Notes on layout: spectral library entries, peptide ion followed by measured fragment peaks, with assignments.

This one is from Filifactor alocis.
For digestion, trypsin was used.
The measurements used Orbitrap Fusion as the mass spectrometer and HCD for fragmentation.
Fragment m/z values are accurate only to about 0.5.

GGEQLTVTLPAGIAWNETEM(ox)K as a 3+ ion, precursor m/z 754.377
143.1/0.194
159.0/0.222 Imm-W
169.1/0.448
170.9/0.277
183.0/0.220
215.2/0.201
226.1/0.410
244.0/0.310 b3
294.1/0.214 y2
311.1/0.536
339.1/0.341
371.1/0.215
372.0/0.267 b4
410.3/0.252
460.4/0.337
469.1/0.200
486.4/0.198
509.2/0.205
524.2/0.383 y4
539.5/0.281
545.9/0.369
568.1/0.246 b6-H2O
569.2/0.215
586.4/0.242 b6
625.5/0.259
627.0/0.219
653.2/0.505 y5
673.0/0.222
681.8/1.000 y12++
682.8/0.286
690.4/0.205
731.8/0.199
767.3/0.502 y6
768.3/0.569 b8-H2O
779.3/0.250
780.6/0.273
837.3/0.195
846.3/0.215
853.8/0.376
863.4/0.306
864.7/0.245
881.4/0.260 b9-H2O
882.4/0.217
889.0/0.929 y16++
890.1/0.503
890.8/0.226
899.4/0.340 b9
925.0/0.379
937.8/0.222
945.9/0.225 y17++
953.4/0.551 y7
954.4/0.406 y7 13C
958.4/0.238
960.3/0.362
961.3/0.201
1002.3/0.258
1024.2/0.876 y8
1025.3/0.558 y8 13C
1056.2/0.260
1106.5/0.278
1194.4/0.553 y10
1195.5/0.193 y10 13C
1265.4/0.277 y11
1362.5/0.274 y12
Certainty: confident, 99%

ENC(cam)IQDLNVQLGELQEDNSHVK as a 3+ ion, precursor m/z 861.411
147.1/0.080 y1
180.0/0.111
201.2/0.092
216.1/0.087 a2
228.2/0.141
229.1/0.208 y2-NH3
244.1/0.114 b2
261.0/0.085
386.0/0.250 b3-H2O
408.2/0.083
442.4/0.120
455.2/0.080
457.1/0.116 y12+++
470.2/0.112 y4
472.8/0.218
484.3/0.082
493.0/0.087
512.0/0.099
546.4/0.164
553.3/0.153
558.0/0.089
584.2/0.122 y5
598.3/0.080
599.4/0.189
608.0/0.093
610.2/0.099
676.3/0.105
681.0/0.130
708.8/0.089
732.1/0.186
740.2/0.115
786.2/0.093
798.4/0.133 y14++
828.2/0.140 y7
843.8/0.103
846.7/0.139
852.2/0.086
894.0/0.091
924.5/0.086
944.4/1.000
945.4/0.372
946.4/0.090
956.4/0.090 y8
967.4/0.083
968.5/0.090
969.4/0.141 y17++ or b8-H2O
995.6/0.088
1024.7/0.244
1025.5/0.173
1027.4/0.083
1033.7/0.223 y18++
1068.5/0.079 b9-H2O
1069.4/0.125 y9
1090.6/0.090
1091.4/0.382 b19-H2O++
1092.4/0.223
1110.0/0.111
1150.5/0.089
1170.6/0.087
1204.4/0.158
1255.5/0.289 y11
1256.4/0.157 y11 13C
1368.6/0.108 y12
1369.5/0.098 y12 13C
Certainty: confident, 99%

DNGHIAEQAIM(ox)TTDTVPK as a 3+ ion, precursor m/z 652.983
157.0/0.138
180.0/0.123
186.1/0.228
244.1/0.377 y2
249.0/0.120
249.9/0.108
300.1/0.165
301.2/0.091
323.1/0.128
343.2/0.167 y3
355.0/0.112
395.8/0.117
422.7/0.165
424.3/0.252
429.1/0.093
433.1/0.122
444.2/0.244 y4
445.9/0.199
458.8/0.091
460.3/0.124
468.8/0.223 b9++
469.9/0.143
478.1/0.230
493.1/0.097
516.3/0.112 b10-H2O++
537.2/0.149 b5
548.1/0.172
559.2/0.182 y5
575.1/0.112
593.3/0.208
608.4/0.185
631.6/0.111
636.1/0.100
660.2/0.171 y6
714.5/0.213
715.3/0.174
737.2/0.187 b7
738.3/0.133
750.4/0.101
754.3/0.091
761.4/0.559 y7
762.4/0.196 y7 13C
777.4/0.230
801.4/0.195
844.5/0.228
847.2/0.101
865.3/0.228 b8
866.2/0.150 b8 13C
891.4/0.109 y8-NH3
902.4/0.226
905.4/0.092
908.4/0.545 y8
909.3/0.278 y8 13C
918.5/0.095
936.3/1.000 b9
937.4/0.308 b9 13C
938.5/0.127
989.5/0.096
1006.7/0.130
1007.4/0.110
1021.4/0.129 y9
1049.4/0.264 b10
1050.3/0.129 b10 13C
1190.6/0.097
Certainty: confident, 99%

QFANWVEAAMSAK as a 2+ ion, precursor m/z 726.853
147.2/0.106 y1
159.1/0.078 Imm-W
186.0/0.102
218.2/0.098 y2
231.1/0.332
248.1/0.394 a2
258.1/0.088 b2-H2O
259.1/0.102 b2-NH3
276.2/0.107 b2
305.1/0.165 y3
330.2/0.141
347.1/0.197 b3
399.3/0.100
415.1/0.089
436.2/0.197 y4
443.2/0.106 b4-H2O
444.3/0.160
507.3/0.212 y5
519.0/0.120
570.7/0.079
578.3/0.187 y6
615.3/0.105
630.3/0.245 b5-NH3
651.3/0.138
658.5/0.200
659.1/0.094
659.9/0.083
665.8/0.090
666.5/0.091
674.0/0.196
674.9/0.114
682.6/0.286
683.5/0.104
684.4/0.179
707.4/0.382 y7
708.3/0.182 y7 13C
709.5/0.252
710.4/0.288
718.0/1.000 precursor-H2O++
718.8/0.373 precursor-NH3++
729.4/0.089
768.7/0.128
776.9/0.206
806.4/0.458 y8
807.2/0.272 y8 13C
808.2/0.141
849.2/0.110
850.1/0.204
850.9/0.082
854.1/0.117
857.1/0.111
858.1/0.078
868.1/0.088
919.9/0.080
938.1/0.116
939.3/0.084
992.4/0.308 y9
993.4/0.159 y9 13C
999.5/0.101
1106.4/0.112 y10
1107.5/0.165
1177.4/0.261 y11
1178.5/0.249
1179.5/0.109
Certainty: confident, 99%